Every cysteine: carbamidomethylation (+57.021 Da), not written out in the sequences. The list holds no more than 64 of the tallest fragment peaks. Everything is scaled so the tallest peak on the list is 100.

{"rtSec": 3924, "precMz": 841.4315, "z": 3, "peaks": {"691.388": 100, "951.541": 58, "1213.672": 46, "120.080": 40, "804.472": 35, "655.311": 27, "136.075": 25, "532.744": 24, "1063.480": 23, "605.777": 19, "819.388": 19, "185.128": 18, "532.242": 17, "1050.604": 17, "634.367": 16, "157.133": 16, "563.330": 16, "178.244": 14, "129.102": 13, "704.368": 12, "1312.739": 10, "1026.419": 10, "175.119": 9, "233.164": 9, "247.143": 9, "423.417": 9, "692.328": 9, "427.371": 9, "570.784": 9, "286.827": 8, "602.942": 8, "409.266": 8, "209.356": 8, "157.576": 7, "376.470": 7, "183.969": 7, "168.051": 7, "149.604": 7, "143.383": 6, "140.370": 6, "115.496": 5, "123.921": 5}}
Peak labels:
F immonium 120.080
Y immonium 136.075
a2 157.133
y1 175.119
b2 185.128
internal-FV 247.143
b9²⁺ 532.242
y5 563.330
b10²⁺ 605.777
y6 634.367
b11²⁺ 655.311
y7 691.388
y8 804.472
b7 819.388
y9 951.541
y10 1050.604
b9 1063.480
y11 1213.672
y12 1312.739
Ranked matches:
- IADEKFDPM(+15.99)FVYVFLGAFIGAR (prob. 0.99)
Formula: C121H176N26O31S | Monoisotopic mass: 2521.2716 Da | Intensity explained: 71% | Backbone bonds with an ion: 12 of 21 | Protein match: Phosphatidylglycerol--prolipoprotein diacylglyceryl transferase (lgt, A0A1P8JIK7) | Location: 51-72 | Residues whose order the peaks leave open: I1-A2, D3-D7, P8-M9, F18-A21

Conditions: The analysed material came from Prevotella intermedia ATCC 25611 = DSM 20706. Peptides were generated by digestion with trypsin. MS/MS acquired on Orbitrap Fusion Lumos.